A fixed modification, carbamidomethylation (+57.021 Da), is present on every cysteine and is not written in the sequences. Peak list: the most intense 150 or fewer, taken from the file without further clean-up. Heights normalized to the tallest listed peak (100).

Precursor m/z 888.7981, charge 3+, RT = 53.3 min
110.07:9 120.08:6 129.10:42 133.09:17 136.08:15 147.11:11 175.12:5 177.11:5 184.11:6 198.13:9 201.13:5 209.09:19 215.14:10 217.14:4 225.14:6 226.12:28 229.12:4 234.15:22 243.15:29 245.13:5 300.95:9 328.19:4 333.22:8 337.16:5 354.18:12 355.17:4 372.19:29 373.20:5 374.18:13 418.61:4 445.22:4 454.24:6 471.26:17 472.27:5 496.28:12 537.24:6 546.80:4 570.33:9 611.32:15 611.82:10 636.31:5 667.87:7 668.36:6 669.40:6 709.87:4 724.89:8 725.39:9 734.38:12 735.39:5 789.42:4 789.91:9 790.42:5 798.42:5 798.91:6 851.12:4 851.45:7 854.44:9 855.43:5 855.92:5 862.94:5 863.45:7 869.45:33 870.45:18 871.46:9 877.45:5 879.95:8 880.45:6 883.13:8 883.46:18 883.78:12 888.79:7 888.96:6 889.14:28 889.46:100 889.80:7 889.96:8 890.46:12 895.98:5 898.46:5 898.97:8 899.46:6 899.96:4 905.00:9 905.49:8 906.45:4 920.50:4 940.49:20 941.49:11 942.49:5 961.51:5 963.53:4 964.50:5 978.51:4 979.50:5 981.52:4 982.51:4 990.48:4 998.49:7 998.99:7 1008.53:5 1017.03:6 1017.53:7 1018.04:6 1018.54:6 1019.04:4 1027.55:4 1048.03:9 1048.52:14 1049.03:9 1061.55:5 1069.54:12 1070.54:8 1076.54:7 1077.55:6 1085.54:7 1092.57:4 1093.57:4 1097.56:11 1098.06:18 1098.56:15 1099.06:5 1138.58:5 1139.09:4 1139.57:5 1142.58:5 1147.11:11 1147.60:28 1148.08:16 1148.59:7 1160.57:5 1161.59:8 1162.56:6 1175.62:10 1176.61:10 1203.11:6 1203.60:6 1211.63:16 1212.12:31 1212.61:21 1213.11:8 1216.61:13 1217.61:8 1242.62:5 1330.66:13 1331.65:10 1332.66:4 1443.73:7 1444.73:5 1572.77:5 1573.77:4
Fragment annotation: 147.11: y1; 234.15: y2; 333.22: y3; 496.28: y4; 869.45: y7; 940.49: y8; 1069.54: y9; 1216.61: y10; 1330.66: y11; 1443.73: y12; 1572.77: y13; 855.43: y14++; 998.49: y17++; 1048.03: y18++; 1097.56: y19++; 1147.11: y20++; 1211.63: y21++; 243.15: b2; 372.19: b3; 471.26: b4; 570.33: b5; 669.40: b6; 546.80: b10++; 611.32: b11++; 667.87: b12++; 724.89: b13++; 798.42: b14++; 862.94: b15++; 898.46: b16++; 129.10: y1-H2O; 1138.58: y20-NH3++; 1203.11: y21-NH3++; 225.14: b2-H2O; 226.12: b2-NH3; 354.18: b3-H2O; 355.17: b3-NH3; 454.24: b4-NH3; 789.42: b14-H2O++; 789.91: b14-NH3++; 854.44: b15-NH3++; 1076.54: b19-NH3++; 888.79: p+++; 201.13: int(EV-CO); 217.14: int(PF-CO); 229.12: int(EV); 245.13: int(PF); 328.19: int(EVV); 374.18: int(PFE); 445.22: int(FEAP); 537.24: int(PFEY); 636.31: int(PFEYV); 110.07: immonium H; 120.08: immonium F; 136.08: immonium Y; 373.20: b3 iso1; 472.27: b4 iso1; 611.82: b11++ iso1; 668.36: b12++ iso1; 725.39: b13++ iso1; 790.42: b14-NH3++ iso1; 798.91: b14++ iso1; 863.45: b15++ iso1; 870.45: y7 iso1; 871.46: y7 iso2; 898.97: b16++ iso1; 899.46: b16++ iso2; 899.96: b16++ iso3; 941.49: y8 iso1; 942.49: y8 iso2; 998.99: y17++ iso1; 1048.52: y18++ iso1; 1049.03: y18++ iso2; 1070.54: y9 iso1; 1098.06: y19++ iso1; 1098.56: y19++ iso2; 1099.06: y19++ iso3; 1139.09: y20-NH3++ iso1; 1203.60: y21-NH3++ iso1; 1217.61: y10 iso1; 1444.73: y12 iso1; 1573.77: y13 iso1
Ranking:
1. NKEVVVNATHELNFEAPFEYVSK (confident, 99%)
Modified residues: none
Formula: C121H182N30O38
Precursor mass error: +18.5 ppm
Explained intensity: 55%
Cleavages seen: 17 of 22
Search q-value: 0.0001
Organism: Carnobacterium maltaromaticum
Precursor neutral mass: 2663.372 Da
Order taken from the database: N1-K2, N7-T9, P17-E19

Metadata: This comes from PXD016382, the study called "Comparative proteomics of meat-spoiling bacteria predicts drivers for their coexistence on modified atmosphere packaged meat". Sample conditions: material: bacterial cells; medium: meat simulation medium; time: exponential growth phase. Protease used: trypsin. Data were collected with HCD fragmentation on Q Exactive HF-X.